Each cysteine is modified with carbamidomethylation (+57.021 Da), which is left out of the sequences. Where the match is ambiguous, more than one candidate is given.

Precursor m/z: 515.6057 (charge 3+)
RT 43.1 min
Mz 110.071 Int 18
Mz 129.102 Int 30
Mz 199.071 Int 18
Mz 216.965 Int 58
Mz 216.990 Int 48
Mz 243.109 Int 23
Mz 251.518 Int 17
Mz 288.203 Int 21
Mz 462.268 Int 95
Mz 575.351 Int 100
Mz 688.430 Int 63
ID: NQQVGNSEIITSVR
Confidence: 0.90
Competing matches: none close
PTMs: none; Calculated monoisotopic mass: 1543.7954 Da; Mass error: -0.1 ppm; Intensity explained: 57%; Bonds covered: 4 of 13; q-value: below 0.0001; Observed mass: 1543.795 Da; Order taken from the database: N1-Q2, Q3-E8, T11-R14
Matched peaks:
* 243.109 = b2
* 462.268 = y4
* 575.351 = y5
* 688.430 = y6

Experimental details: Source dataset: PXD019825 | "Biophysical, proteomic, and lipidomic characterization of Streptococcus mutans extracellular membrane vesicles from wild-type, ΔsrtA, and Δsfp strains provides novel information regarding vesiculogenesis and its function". The sample was taken from Streptococcus mutans serotype C. The protease here was trypsin. The mass spectrometer was Q Exactive HF.